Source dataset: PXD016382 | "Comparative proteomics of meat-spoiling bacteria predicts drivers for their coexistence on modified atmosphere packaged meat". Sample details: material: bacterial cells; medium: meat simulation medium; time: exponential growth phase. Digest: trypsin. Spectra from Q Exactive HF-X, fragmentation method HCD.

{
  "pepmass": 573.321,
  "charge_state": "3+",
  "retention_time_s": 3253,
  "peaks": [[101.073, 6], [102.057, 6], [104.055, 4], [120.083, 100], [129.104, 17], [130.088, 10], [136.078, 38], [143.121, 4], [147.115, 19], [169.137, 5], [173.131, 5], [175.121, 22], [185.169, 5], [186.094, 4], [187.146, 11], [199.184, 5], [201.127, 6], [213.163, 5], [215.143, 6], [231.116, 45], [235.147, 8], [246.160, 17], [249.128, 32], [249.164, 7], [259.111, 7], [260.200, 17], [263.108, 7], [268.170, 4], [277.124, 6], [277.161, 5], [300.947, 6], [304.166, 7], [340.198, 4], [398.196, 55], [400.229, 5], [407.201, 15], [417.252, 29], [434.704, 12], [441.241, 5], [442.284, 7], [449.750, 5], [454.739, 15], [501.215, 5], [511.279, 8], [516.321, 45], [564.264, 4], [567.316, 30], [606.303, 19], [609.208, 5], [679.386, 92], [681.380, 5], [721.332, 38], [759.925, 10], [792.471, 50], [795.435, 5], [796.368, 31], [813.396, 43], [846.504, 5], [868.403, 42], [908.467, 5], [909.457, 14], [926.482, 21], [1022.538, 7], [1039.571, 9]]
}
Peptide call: QAIRDNDILYVLER, probability 99%
Mods: none
Molecular formula: C75H124N22O24
Calculated monoisotopic mass: 1716.9159 Da
Explained intensity: 54%
Protein: Diguanylate cyclase (RAK27_11110, A0AAW9K4U4)
Location: 194-207
Protein's organism: Carnobacterium maltaromaticum
Fragment assignments:
y5: 679.39
b7-H2O++: 398.20
y6: 792.47
y4: 516.32
b7: 813.40
immonium Y: 136.08
b7-NH3: 796.37
precursor-H2O+++: 567.32
y3: 417.25
y1: 175.12
b8: 926.48
b7++: 407.20
b8-H2O++: 454.74
b8-NH3: 909.46
y12++: 759.93
b9: 1039.57
b9-H2O++: 511.28
int LY-CO: 249.16
b9-NH3: 1022.54
y2: 304.17
immonium E: 102.06
a1: 101.07
b8-H2O: 908.47
int VL-CO: 185.17
int VL: 213.16
int LY: 277.16
int RDND: 501.22
y3-NH3: 400.23
y5++: 340.20